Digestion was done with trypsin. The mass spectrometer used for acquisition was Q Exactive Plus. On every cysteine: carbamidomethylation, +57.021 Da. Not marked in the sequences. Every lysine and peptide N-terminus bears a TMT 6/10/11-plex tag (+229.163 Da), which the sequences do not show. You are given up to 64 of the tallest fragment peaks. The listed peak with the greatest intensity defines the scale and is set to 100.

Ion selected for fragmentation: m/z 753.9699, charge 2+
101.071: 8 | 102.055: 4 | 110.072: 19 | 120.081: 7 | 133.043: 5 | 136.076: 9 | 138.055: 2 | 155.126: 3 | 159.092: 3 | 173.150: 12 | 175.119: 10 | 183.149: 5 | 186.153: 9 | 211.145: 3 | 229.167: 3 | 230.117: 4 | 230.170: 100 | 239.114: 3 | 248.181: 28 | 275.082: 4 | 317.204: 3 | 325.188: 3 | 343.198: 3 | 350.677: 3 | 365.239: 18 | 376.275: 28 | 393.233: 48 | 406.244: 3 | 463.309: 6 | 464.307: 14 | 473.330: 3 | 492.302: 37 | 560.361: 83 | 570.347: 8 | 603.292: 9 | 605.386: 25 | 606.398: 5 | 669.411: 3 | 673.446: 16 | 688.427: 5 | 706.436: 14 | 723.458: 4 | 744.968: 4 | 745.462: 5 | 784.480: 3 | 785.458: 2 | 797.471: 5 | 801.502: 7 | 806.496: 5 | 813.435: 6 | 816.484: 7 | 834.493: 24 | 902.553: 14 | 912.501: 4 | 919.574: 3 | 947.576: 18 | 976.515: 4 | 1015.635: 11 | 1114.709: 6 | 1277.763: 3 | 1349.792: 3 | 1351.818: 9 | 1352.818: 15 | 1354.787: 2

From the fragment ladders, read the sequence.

Precursor m/z 753.9699, charge 2+, neutral mass 1505.925 Da.

y ladder from the C-terminus, baseline water + proton = 19.018:
y1 376.275: +357.257 = K(+229.16)
y2 463.309: +87.034 = S
y3 560.361: +97.052 = P
y4 673.446: +113.085 = L/I
y5 801.502: +128.056 = Q
y6 902.553: +101.051 = T
y7 1015.635: +113.082 = L/I
y8 1114.709: +99.074 = V
The gap from the last y ion to the whole peptide (MH+) is 392.22, which corresponds to Y with the terminal +229.16

The b-ion series, read from the N-terminus, with a start of 1.007 (one proton):
b1 393.233: +392.226 = Y with the terminal +229.16
b2 492.302: +99.069 = V
b3 605.386: +113.084 = L/I
b4 706.436: +101.050 = T
b5 834.493: +128.057 = Q
b6 947.576: +113.083 = L/I
MH+ minus water minus the last b ion: 541.35 = unidentified residues

The matched peptide reads YVLTQLPSK and has a calculated mass of 1505.922 Da. These steps cannot tell L from I.

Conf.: confident, 99%
Ions assigned: imm(Q) at 101.071, imm(Y) at 136.076, internal LP-CO at 183.149, internal LP at 211.145, intact tag at 230.170, internal LTQ-H2O at 325.188, internal LTQ at 343.198, a1+ at 365.239, y1+ at 376.275, b1+ at 393.233, y2+ at 463.309, a2+ at 464.307, b2+ at 492.302, y3+ at 560.361, b3+ at 605.386, y4+ at 673.446, b4-H2O+ at 688.427, b4+ at 706.436, p-H2O++ at 744.968, p-NH3++ at 745.462, y5-NH3+ at 784.480, y5+ at 801.502, a5+ at 806.496, b5-H2O+ at 816.484, b5+ at 834.493, y6+ at 902.553, b6+ at 947.576, y7+ at 1015.635, y8+ at 1114.709